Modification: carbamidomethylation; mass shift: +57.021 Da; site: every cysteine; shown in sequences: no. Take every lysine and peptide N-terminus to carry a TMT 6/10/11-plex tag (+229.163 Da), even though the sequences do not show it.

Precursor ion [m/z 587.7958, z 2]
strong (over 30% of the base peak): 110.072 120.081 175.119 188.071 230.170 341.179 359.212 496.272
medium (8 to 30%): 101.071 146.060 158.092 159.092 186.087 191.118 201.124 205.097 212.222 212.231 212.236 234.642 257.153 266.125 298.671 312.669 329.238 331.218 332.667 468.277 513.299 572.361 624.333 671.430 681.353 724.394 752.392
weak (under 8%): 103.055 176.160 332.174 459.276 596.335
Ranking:
1. EHQGAAFW, 0.98
Mass error: +0.0 ppm | Bond coverage: 6 of 7 | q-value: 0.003 | From protein: LD24839p (Dmel\CG15141, Q9VJE3) | Residues: 277-284 | Cleavage: one end was not made by the enzyme
Interpreted peaks: {"y1": 205.10, "b1": 359.21, "b2": 496.27, "b3": 624.33, "b4": 681.35, "b4(2+)": 341.18, "b5": 752.39, "b4-18(2+)": 332.17, "b4-17(2+)": 332.67, "a1": 331.22, "a2": 468.28, "a3": 596.34, "a5": 724.39, "int. QG-28": 158.09, "int. QG": 186.09, "int. HQ": 266.13, "imm Q": 101.07, "imm H": 110.07, "imm F": 120.08, "imm W": 159.09, "whole tag": 230.17}

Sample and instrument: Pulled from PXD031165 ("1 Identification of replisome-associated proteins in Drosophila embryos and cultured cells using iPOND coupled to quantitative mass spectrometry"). Material from Drosophila melanogaster was analysed. Enzyme: trypsin. The spectra were recorded with HCD fragmentation.